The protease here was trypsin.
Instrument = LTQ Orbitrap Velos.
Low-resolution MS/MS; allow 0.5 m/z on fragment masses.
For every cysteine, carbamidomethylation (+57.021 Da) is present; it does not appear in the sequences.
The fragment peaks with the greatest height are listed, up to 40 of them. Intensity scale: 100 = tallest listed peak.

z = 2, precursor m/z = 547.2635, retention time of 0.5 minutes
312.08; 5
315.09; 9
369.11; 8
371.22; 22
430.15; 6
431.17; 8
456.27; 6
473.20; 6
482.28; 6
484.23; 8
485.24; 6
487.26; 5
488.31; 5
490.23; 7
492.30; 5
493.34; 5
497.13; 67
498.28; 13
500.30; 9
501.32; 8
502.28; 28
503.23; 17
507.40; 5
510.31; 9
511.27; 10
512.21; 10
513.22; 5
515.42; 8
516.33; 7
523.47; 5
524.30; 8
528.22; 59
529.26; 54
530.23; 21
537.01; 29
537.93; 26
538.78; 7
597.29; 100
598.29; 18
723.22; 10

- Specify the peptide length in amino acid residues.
  It has 10 residues.

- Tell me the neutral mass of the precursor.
  1092.512 Da, which is the difference m/z − 1.00728 multiplied by 2.

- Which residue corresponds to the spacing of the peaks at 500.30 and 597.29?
  The spacing comes out at 96.99. That corresponds to proline (P), residue mass 97.05.

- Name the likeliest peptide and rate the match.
  [Gln->pyro-Glu]-QAEGQPEPVR [firm, 99%]

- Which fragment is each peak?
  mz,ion
312.08,b3
369.11,b4
371.22,y3
456.27,y8^2
482.28,y4-H2O
497.13,b5
498.28,b5 M+1
500.30,y4
597.29,y5
598.29,y5 M+1
723.22,b7

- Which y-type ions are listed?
  y3, y4, y5 and y8.

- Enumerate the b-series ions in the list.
  b3, b4, b5 and b7.